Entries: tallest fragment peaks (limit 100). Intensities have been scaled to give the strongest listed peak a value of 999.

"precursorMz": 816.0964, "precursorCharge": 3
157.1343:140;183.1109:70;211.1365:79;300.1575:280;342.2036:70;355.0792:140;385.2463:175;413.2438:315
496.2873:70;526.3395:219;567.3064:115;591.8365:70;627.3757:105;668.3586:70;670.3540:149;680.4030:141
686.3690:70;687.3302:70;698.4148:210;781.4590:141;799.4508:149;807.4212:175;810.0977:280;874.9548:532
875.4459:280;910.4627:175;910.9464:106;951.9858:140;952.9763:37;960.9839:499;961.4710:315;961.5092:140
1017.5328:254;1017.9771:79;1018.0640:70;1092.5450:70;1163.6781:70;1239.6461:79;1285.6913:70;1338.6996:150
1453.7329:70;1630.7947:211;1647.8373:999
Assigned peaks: y10 (1239.6461) | y11 (1338.6996) | y12 (1453.7329) | y14 (1647.8373) | y15^2 (874.9548) | y16^2 (910.4627) | y17^2 (960.9839) | y18^2 (1017.5328) | b3 (300.1575) | b4 (413.2438) | b6 (627.3757) | b7 (698.4148) | b8 (799.4508) | y14-NH3 (1630.7947) | y17-H2O^2 (951.9858) | b7-H2O (680.4030) | b8-H2O (781.4590) | a2 (157.1343) | a4 (385.2463) | precursor-H2O^3 (810.0977) | int LDI (342.2036)
Call: ALDILTATPPDVFNHNLENVPR [0.90]
PTMs: none; Molecular formula: C109H172N30O34; Monoisotopic mass: 2445.2652 Da; Mass error: +0.9 ppm; Matched intensity: 67%; Source protein: Lipoyl synthase (lipA, P60718); Organism: Escherichia coli; Observed mass: 2445.267 Da; Residues the ladder does not order: A1-D3, F13-R22

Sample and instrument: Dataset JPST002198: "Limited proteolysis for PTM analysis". The digest was prepared with trypsin. Note that the instrument was TripleTOF 5600.